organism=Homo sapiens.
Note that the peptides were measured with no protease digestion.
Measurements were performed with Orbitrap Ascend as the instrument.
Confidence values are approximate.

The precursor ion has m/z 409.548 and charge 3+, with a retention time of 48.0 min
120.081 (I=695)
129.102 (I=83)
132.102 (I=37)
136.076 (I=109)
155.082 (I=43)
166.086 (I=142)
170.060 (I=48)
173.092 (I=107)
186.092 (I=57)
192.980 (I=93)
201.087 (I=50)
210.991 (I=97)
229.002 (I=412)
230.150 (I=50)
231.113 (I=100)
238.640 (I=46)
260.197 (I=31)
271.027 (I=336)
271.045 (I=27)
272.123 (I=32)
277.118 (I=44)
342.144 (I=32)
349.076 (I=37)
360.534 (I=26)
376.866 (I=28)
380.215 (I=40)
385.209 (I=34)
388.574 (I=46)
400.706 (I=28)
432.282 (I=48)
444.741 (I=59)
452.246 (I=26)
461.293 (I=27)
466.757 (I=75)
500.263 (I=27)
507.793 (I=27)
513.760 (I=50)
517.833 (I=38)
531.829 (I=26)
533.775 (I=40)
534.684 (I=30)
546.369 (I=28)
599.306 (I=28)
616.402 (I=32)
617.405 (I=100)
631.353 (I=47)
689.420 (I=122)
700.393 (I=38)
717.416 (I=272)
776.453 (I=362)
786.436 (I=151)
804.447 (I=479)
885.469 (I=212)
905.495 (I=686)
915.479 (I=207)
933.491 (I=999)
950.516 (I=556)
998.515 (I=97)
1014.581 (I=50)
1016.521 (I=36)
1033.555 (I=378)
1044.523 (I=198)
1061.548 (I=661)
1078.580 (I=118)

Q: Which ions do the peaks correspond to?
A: y_1 +F at 166.086, b_3++ +RYR at 238.640, b_5 +IQ at 717.416, b_6 +S at 804.447, b_7 +E at 933.491, b_8 +Q at 1061.548, y_2-NH3 at 277.118, b_5-NH3 at 700.393, b_6-H2O at 786.436, b_7-H2O at 915.479, b_8-NH3 at 1044.523, a_5 at 689.420, a_6 at 776.453, a_7 at 905.495, a_8 at 1033.555, Imm-F at 120.081, Imm-Y at 136.076

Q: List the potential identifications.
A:
* RYRIQSEQF - 0.99
Further peaks fit a co-eluting peptide: AEALATKL, charge 2, m/z 408.75; its peaks: y_1 at 132.102, b_2 at 201.087, y_2 at 260.197, b_3 at 272.123, b_4 at 385.209, y_4 at 432.282, y_6 at 616.402